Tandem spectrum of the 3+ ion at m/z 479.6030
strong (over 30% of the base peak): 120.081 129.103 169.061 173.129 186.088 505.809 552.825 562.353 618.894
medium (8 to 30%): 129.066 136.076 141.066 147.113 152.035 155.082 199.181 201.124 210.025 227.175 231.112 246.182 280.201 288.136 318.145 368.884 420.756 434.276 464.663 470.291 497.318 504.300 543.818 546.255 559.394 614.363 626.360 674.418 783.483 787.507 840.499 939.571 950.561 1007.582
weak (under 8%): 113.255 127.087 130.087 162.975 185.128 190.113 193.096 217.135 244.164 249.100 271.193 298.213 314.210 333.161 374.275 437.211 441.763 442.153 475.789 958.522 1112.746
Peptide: GQFPGYLDGKKVK, 99%
Monoisotopic mass: 1435.7823 Da; Precursor mass error: +3.4 ppm; Share of listed intensity explained: 51%; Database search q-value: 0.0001
Fragment assignments:
- 147.113: y1
- 246.182: y2
- 374.275: y3
- 559.394: y5
- 280.201: y5²⁺
- 674.418: y6
- 787.507: y7
- 950.561: y8
- 475.789: y8²⁺
- 1007.582: y9
- 504.300: y9²⁺
- 552.825: y10²⁺
- 368.884: y10³⁺
- 626.360: y11²⁺
- 186.088: b2
- 333.161: b3
- 129.103: y1-H2O
- 130.087: y1-NH3
- 543.818: y10-H2O²⁺
- 169.061: b2-NH3
- 127.087: internal-PG-CO
- 155.082: internal-PG
- 318.145: internal-PGY
- 546.255: internal-PGYLD
- 120.081: imm. F
- 136.076: imm. Y

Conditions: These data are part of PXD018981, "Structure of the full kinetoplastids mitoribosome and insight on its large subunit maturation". The study's record names Leishmania tarentolae and Trypanosoma cruzi cruzi. Digestion: trypsin. Acquisition instrument: Q Exactive.